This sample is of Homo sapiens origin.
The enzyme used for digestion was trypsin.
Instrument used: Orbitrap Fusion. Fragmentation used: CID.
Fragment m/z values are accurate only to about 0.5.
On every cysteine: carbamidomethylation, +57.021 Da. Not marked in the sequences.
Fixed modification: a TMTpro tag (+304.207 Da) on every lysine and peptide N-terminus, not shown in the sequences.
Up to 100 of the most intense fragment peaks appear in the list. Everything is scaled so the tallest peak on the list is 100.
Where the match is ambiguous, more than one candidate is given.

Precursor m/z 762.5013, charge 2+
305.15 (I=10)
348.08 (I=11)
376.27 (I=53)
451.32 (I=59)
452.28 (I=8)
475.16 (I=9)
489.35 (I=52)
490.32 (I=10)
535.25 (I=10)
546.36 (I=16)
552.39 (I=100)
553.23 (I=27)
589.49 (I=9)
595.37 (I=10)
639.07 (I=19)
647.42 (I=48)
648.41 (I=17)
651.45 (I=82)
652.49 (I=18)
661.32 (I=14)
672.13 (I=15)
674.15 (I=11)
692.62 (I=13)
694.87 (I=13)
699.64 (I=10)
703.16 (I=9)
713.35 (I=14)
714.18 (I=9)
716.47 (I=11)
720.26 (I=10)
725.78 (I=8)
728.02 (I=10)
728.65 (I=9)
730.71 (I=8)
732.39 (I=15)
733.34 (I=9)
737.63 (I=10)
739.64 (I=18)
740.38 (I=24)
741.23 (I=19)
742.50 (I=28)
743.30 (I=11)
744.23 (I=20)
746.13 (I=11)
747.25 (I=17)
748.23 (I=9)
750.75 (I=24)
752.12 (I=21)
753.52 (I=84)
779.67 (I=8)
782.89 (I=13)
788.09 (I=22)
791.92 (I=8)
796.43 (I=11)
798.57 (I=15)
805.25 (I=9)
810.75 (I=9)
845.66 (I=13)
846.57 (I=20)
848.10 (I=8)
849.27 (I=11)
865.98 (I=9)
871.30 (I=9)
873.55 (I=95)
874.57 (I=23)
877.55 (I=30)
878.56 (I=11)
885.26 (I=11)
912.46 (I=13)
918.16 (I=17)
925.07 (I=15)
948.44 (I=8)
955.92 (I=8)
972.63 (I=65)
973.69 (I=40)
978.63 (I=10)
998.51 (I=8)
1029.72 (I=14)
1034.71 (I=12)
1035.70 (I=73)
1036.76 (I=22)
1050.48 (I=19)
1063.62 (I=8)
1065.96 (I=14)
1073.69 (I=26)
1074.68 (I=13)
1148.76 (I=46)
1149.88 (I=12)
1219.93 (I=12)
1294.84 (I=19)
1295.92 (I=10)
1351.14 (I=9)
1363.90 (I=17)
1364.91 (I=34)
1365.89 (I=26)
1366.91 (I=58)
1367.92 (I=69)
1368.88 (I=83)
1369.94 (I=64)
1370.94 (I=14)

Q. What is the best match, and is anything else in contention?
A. AIGTLIVTK (almost certain, 99%)

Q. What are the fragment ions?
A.
m/z 376.27: b1
m/z 451.32: y1
m/z 452.28: y1 13C
m/z 489.35: b2
m/z 490.32: b2 13C
m/z 546.36: b3
m/z 552.39: y2
m/z 553.23: y2 13C
m/z 647.42: b4
m/z 648.41: b4 13C
m/z 651.45: y3
m/z 652.49: y3 13C
m/z 742.50: b5-H2O
m/z 743.30: b5-H2O 13C
m/z 753.52: prec-H2O++
m/z 873.55: b6
m/z 874.57: b6 13C
m/z 877.55: y5
m/z 878.56: y5 13C
m/z 972.63: b7
m/z 973.69: b7 13C
m/z 978.63: y6
m/z 1035.70: y7
m/z 1036.76: y7 13C
m/z 1073.69: b8
m/z 1074.68: b8 13C
m/z 1148.76: y8
m/z 1149.88: y8 13C

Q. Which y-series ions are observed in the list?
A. y1, y2, y3, y5, y6, y7 and y8.

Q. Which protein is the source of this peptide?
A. Protein-glutamine gamma-glutamyltransferase K (TGM1, P22735), residues 522 to 530.

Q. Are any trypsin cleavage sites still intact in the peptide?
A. No, none.